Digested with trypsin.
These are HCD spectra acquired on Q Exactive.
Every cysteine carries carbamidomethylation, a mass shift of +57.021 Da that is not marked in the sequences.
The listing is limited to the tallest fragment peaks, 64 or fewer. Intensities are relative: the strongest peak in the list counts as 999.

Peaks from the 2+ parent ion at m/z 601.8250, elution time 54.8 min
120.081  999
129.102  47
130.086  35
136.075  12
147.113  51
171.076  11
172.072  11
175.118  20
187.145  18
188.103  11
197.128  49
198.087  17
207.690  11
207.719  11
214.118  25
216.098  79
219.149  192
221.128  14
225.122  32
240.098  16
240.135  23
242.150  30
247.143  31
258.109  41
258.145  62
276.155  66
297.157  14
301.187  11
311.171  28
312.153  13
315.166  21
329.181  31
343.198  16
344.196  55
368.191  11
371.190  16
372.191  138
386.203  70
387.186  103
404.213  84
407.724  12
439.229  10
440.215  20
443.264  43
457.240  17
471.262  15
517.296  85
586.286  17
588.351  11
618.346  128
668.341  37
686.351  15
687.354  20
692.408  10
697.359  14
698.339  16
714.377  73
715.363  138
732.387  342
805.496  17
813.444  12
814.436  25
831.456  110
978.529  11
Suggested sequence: [Gln->pyro-Glu]-QLFVNTLQEK, confident
Modifications: cyclisation to pyroglutamate on the N-terminus
Error: +1.0 ppm
Intensity explained: 92%
Ions assigned:
  120.081 immonium F
  129.102 y1-H2O
  130.086 y1-NH3
  147.113 y1
  188.103 internal NT-CO
  197.128 a2
  198.087 internal NT-H2O
  214.118 internal VN
  216.098 internal NT
  219.149 internal FV-CO
  225.122 b2
  240.098 internal QE-H2O
  242.150 internal LQ
  247.143 internal FV
  258.109 internal QE
  258.145 y2-H2O
  276.155 y2
  297.157 internal VNT-H2O
  311.171 internal NTL-H2O
  315.166 internal VNT
  329.181 internal NTL
  343.198 internal TLQ
  344.196 a3
  371.190 internal LQE
  372.191 b3
  386.203 y3-H2O
  387.186 y3-NH3
  404.213 y3
  443.264 a4
  457.240 internal NTLQ
  471.262 b4
  517.296 y4
  618.346 y5
  668.341 b6-H2O
  686.351 b6
  714.377 y6-H2O
  715.363 y6-NH3
  732.387 y6
  813.444 y7-H2O
  814.436 y7-NH3
  831.456 y7
  978.529 y8